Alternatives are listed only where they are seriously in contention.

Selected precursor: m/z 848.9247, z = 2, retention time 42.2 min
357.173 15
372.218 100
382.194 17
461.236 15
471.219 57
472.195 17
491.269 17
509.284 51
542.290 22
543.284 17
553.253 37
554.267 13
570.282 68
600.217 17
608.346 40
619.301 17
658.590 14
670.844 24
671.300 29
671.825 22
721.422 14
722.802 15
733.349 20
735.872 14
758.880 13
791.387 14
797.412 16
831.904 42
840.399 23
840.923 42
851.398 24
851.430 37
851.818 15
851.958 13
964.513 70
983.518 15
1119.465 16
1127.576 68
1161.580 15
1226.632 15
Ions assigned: 372.218 = y3 +PQK; 509.284 = y4 +H; 608.346 = y5 +V; 721.422 = y6 +I; 964.513 = y8 +DQ; 1127.576 = y9 +Y; 1226.632 = y10 +V; 670.844 = y11^2 +N; 357.173 = b3 +NLE; 471.219 = b4 +N; 570.282 = b5 +V; 733.349 = b6 +Y; 491.269 = y4-H2O; 553.253 = b5-NH3; 542.290 = a5; 840.399 = p-NH3^2
Likeliest peptide: NLENVYDQIVHPQK (0.99)
Mods: none
Matched intensity: 58%
Cleavages seen: 8 of 13
Neutral mass: 1695.835 Da

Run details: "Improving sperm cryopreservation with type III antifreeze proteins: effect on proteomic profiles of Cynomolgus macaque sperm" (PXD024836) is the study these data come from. Sample conditions: organism: Macaca fascicularis; material: sperm. The sample was digested using trypsin. The spectra were recorded on timsTOF Pro.